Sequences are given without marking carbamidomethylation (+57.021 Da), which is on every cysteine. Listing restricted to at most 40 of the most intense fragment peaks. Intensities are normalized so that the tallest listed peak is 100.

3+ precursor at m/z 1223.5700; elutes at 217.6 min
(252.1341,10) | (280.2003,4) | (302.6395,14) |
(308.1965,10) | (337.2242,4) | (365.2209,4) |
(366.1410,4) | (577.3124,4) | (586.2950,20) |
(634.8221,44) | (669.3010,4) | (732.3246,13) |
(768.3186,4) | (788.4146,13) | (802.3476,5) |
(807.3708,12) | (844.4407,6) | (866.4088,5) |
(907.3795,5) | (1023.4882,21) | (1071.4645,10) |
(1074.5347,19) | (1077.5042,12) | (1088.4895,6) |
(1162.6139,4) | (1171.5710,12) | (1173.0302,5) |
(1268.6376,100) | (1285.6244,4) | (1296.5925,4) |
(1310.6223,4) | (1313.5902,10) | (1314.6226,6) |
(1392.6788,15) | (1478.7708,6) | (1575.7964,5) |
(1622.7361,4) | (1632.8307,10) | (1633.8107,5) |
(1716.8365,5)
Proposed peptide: EANNGPPFNFPGNFGGSNAFGPPIPPPGLGGGAFGDAR
Certainty: weak
Annotation:
(252.1341,10) (int GPP) | (280.2003,4) (?) | (302.6395,14) (?) |
(308.1965,10) (int PPI) | (337.2242,4) (?) | (365.2209,4) (?) |
(366.1410,4) (?) | (577.3124,4) (?) | (586.2950,20) (y(13)²⁺) |
(634.8221,44) (y(14)²⁺) | (669.3010,4) (?) | (732.3246,13) (?) |
(768.3186,4) (?) | (788.4146,13) (y(17)²⁺) | (802.3476,5) (?) |
(807.3708,12) (y(9)) | (844.4407,6) (?) | (866.4088,5) (?) |
(907.3795,5) (?) | (1023.4882,21) (?) | (1071.4645,10) (b(10)-NH3) |
(1074.5347,19) (y(12)) | (1077.5042,12) (?) | (1088.4895,6) (b(10)) |
(1162.6139,4) (?) | (1171.5710,12) (y(13)) | (1173.0302,5) (?) |
(1268.6376,100) (y(14)) | (1285.6244,4) (?) | (1296.5925,4) (?) |
(1310.6223,4) (?) | (1313.5902,10) (?) | (1314.6226,6) (?) |
(1392.6788,15) (?) | (1478.7708,6) (y(16)) | (1575.7964,5) (?) |
(1622.7361,4) (?) | (1632.8307,10) (y(18)) | (1633.8107,5) (?) |
(1716.8365,5) (?)

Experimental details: The sample was prepared from Homo sapiens. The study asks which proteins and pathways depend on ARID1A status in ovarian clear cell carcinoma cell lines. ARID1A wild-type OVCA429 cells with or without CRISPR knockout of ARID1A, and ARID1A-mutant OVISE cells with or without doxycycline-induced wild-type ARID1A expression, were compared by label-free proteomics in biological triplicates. The sample: strain: OVISE; material: cultured cells; genotype: ARID1A mutant with tet-inducible wild-type ARID1A; treatment: doxycycline (ARID1A induction); dose: 1 µg/ml; time: 96 h; medium: RPMI 1640 with 10% fetal calf serum. The proteins were cleaved with trypsin. Tandem mass spectra were obtained by HCD.